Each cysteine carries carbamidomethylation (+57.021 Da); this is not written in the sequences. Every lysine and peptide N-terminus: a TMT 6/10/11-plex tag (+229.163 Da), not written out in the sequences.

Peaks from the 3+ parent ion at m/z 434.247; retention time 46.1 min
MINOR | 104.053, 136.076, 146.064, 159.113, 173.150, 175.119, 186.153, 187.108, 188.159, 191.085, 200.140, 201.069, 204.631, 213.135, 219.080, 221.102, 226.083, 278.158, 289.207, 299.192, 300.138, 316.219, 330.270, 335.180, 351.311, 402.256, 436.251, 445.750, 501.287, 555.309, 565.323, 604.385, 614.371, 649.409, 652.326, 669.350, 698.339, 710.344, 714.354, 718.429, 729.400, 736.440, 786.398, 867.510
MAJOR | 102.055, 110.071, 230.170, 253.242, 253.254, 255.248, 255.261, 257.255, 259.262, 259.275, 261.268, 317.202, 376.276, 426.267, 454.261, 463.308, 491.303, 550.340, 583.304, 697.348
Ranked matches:
- SHENIDK, secure, 99%
Modified residues: only the fixed ones
Formula: C50[13C]8H95N13[15N]2O18
Share of listed intensity explained: 49%
Bond coverage: 6 of 6
Protein: Niemann-Pick C1 protein (MGAL_10B056956, A0A8B6FCZ5)
Residues: 520-526
Protein's organism: Mytilus galloprovincialis
Neutral mass: 1299.719 Da
Marked peaks:
* 376.276 = y1
* 491.303 = y2
* 604.385 = y3
* 718.429 = y4
* 317.202 = b1
* 454.261 = b2
* 583.304 = b3
* 697.348 = b4
* 436.251 = b2-H2O
* 289.207 = a1
* 426.267 = a2
* 555.309 = a3
* 669.350 = a4
* 102.055 = immonium E
* 110.071 = immonium H
* 230.170 = whole tag

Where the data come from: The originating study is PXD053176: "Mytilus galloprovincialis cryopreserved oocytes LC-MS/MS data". Origin (species): Mytilus galloprovincialis. The digestion used trypsin. Acquisition was done on LTQ Orbitrap Elite.